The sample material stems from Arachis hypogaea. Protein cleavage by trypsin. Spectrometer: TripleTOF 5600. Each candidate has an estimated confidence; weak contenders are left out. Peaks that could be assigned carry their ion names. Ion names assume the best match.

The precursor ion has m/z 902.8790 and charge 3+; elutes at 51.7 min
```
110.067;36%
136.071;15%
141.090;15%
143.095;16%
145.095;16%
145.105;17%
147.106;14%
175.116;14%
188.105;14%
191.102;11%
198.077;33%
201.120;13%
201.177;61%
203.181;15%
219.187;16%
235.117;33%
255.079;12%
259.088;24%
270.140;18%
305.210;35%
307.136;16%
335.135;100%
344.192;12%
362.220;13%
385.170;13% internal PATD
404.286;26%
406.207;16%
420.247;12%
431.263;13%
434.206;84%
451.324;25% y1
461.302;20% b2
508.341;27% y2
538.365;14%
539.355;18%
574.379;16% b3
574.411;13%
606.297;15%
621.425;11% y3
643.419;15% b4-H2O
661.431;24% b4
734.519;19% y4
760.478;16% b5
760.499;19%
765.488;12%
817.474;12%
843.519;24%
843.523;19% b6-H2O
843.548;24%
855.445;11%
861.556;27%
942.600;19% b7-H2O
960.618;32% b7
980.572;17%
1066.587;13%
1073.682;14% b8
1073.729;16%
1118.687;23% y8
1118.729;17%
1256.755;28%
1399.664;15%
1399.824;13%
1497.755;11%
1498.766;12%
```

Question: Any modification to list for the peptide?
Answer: Yes. Reportable: an iTRAQ 8-plex tag on the N-terminus and an iTRAQ 8-plex tag on K21.

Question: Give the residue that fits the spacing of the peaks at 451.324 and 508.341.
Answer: The match is glycine (G): gap 57.017, residue mass 57.021.

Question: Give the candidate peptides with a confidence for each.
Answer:
1. [iTRAQ8plex]-GVLSVTVISAEDLPATDLLGK[iTRAQ8plex] (very strong)

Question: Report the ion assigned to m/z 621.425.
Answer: Assignment for m/z 621.425: y3, i.e. the last 3 residues (LGK), charge 1+.